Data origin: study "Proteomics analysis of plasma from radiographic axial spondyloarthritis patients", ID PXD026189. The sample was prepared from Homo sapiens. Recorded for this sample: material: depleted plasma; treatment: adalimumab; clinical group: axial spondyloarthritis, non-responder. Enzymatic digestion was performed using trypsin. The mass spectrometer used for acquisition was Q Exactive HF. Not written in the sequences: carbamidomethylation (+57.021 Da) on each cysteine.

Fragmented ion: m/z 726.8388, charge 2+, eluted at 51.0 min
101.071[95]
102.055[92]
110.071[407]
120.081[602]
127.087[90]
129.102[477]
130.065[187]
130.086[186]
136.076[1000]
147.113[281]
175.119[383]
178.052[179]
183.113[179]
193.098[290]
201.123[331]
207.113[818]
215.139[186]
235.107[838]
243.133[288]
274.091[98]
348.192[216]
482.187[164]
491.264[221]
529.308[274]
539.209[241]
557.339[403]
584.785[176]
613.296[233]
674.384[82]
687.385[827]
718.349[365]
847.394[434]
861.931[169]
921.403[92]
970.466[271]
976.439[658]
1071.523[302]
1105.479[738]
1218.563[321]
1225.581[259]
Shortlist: unidentified